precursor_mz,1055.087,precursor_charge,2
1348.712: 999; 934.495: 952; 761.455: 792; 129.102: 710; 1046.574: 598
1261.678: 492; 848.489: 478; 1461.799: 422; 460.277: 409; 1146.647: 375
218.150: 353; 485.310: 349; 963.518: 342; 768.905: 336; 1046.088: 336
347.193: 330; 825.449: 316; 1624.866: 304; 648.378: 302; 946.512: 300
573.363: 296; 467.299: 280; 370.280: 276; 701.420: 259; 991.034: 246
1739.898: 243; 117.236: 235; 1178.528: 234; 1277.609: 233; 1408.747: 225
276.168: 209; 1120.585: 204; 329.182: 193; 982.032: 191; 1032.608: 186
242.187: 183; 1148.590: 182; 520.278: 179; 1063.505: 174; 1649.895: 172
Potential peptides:
  KIKDYISDNALFQLLEAK, probability 0.99
PTMs: none
Molecular formula: C97H157N23O29
Share of listed intensity explained: 91%
Bond coverage: 17 of 17
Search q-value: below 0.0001
Protein match: Gliding motility associated protein GldN (Celly_0756, F0RCB1)
Position in protein: 267-284
Organism: Cellulophaga lytica
Identified fragments: 218.150 -> y2; 347.193 -> y3; 460.277 -> y4; 573.363 -> y5; 701.420 -> y6; 1032.608 -> y9; 1146.647 -> y10; 1348.712 -> y12; 1461.799 -> y13; 1624.866 -> y14; 1739.898 -> y15; 934.495 -> y16²⁺; 991.034 -> y17²⁺; 242.187 -> b2; 370.280 -> b3; 485.310 -> b4; 648.378 -> b5; 761.455 -> b6; 848.489 -> b7; 963.518 -> b8; 1148.590 -> b10; 1261.678 -> b11; 1408.747 -> b12; 768.905 -> b13²⁺; 1649.895 -> b14; 825.449 -> b14²⁺; 946.512 -> b16²⁺; 982.032 -> b17²⁺; 129.102 -> y1-H2O; 329.182 -> y3-H2O; 467.299 -> b4-H2O; 1046.088 -> precursor-H2O²⁺; 1046.574 -> precursor-NH3²⁺; 520.278 -> int IKDY

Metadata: Organisms in this study: Cellulophaga lytica and Pseudosulfitobacter pseudonitzschiae. The sample: material: cells from agar colonies; medium: RMAR agar (1.2% agar). Protein cleavage by trypsin. Fragmentation was carried out by HCD, with Orbitrap Exploris 480 as the instrument.